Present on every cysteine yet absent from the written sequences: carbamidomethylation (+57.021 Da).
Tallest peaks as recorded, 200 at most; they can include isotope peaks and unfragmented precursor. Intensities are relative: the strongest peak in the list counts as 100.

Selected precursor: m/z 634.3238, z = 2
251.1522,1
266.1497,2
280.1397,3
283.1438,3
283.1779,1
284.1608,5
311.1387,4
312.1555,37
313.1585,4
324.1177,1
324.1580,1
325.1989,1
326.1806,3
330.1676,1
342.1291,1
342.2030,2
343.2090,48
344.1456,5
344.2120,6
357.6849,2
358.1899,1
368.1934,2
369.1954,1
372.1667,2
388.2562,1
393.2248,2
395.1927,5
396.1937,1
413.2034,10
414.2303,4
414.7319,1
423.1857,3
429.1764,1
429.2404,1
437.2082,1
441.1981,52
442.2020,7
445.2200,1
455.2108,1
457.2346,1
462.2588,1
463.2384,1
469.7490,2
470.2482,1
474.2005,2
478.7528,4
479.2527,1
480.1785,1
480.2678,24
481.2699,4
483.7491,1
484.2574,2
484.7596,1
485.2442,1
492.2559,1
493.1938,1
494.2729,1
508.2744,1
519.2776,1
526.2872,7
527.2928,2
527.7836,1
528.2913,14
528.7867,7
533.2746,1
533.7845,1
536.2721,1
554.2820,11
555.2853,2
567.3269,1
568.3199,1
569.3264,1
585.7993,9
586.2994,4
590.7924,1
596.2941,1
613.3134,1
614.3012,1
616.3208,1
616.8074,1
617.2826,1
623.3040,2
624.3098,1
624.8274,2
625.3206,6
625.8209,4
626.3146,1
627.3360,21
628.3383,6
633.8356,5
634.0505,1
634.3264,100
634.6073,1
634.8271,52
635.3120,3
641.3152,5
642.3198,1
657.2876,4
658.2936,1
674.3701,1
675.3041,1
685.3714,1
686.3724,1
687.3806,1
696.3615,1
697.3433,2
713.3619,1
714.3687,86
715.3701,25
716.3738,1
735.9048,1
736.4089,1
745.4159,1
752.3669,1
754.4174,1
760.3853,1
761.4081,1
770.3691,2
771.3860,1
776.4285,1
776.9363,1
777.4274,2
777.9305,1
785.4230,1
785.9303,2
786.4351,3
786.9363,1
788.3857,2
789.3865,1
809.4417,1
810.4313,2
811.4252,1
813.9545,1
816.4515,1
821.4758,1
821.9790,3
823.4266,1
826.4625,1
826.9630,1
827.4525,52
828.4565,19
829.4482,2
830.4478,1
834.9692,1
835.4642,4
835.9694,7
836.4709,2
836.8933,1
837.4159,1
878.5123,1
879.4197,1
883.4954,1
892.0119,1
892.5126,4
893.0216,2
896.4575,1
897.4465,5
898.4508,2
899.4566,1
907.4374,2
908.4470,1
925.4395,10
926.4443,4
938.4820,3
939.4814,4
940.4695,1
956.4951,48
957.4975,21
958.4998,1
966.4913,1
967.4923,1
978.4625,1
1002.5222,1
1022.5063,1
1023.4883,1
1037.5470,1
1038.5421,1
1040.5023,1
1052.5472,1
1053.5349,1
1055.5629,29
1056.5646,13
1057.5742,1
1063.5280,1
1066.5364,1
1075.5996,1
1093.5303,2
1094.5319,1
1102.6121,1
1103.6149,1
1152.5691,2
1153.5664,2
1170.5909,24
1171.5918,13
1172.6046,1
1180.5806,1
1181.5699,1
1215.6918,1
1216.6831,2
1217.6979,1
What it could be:
1) PDVEISFHPAR (secure)
Mods: none; Share of listed intensity explained: 83%; Protein match: Aconitate hydratase (acnA, Q1DCK3); Measured neutral mass: 1266.633 Da; Cleavage: one end was not made by the enzyme
Ions assigned:
parent^2+ 634.3264
y6 714.3687
parent^2+ isotope 634.8271
b4 441.1981
y7 827.4525
y8 956.4951
y3 343.2090
b3 312.1555
y9 1055.5629
y6 isotope 715.3701
y10 1170.5909
y4 480.2678
y5 627.3360
y8 isotope 957.4975
y7 isotope 828.4565
y9 isotope 1056.5646
y10 isotope 1171.5918
b5 554.2820
b8 925.4395
a4 413.2034
y10^2+ 585.7993
b4 isotope 442.2020
a5 526.2872
parent-18^2+ 625.3206
y5 isotope 628.3383
y3 isotope 344.2120
a8 897.4465
a3 284.1608
b6 641.3152
int(DVE) 344.1456
y7^2+ 414.2303
y10^2+ isotope 586.2994
y8^2+ 478.7528
b3 isotope 313.1585
y4 isotope 481.2699
b8 isotope 926.4443
y8-18 isotope 939.4814
parent-18^2+ isotope 625.8209
b4-18 423.1857
y8-18 938.4820
y3-17 326.1806
b5 isotope 555.2853
int(VEI) 342.2030
a5 isotope 527.2928
b7 788.3857
a8 isotope 898.4508
y6-17 697.3433
b10 1093.5303
b6-18 623.3040
int(SFH) 372.1667
y10-17 1153.5664
b7-18 770.3691
y8-18^2+ 469.7490
b8-18 907.4374
y7-17 810.4313
y6^2+ 357.6849
y7^2+ isotope 414.7319
y8^2+ isotope 479.2527
y6-18 696.3615
y9-17 1038.5421
b5-18 536.2721
y7-18 809.4417
b6 isotope 642.3198
a7 760.3853
y4-17 463.2384
y9-18^2+ 519.2776
y6 2nd isotope 716.3738
b8-18 isotope 908.4470
y4-18 462.2588
b10 isotope 1094.5319
int(EIS) 330.1676
b7 isotope 789.3865
y8 2nd isotope 958.4998
b6-18 isotope 624.3098
y9 2nd isotope 1057.5742
y10 2nd isotope 1172.6046
y9-18 1037.5470
y3-18 325.1989
y6^2+ isotope 358.1899
y8-18^2+ isotope 470.2482
a8 2nd isotope 899.4566

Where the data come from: Organism: Myxococcus xanthus DK 1622. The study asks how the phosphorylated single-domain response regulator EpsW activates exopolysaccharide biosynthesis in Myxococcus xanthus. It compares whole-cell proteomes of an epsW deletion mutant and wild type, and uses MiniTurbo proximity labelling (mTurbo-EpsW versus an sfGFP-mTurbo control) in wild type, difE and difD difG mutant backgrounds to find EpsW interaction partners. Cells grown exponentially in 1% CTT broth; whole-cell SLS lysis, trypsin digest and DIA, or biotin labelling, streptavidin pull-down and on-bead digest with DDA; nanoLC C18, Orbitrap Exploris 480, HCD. Sample conditions: strain: DK1622 background; material: cells. Proteins were subjected to digestion with trypsin. Fragmentation was carried out by HCD, with Orbitrap Exploris 480 as the instrument.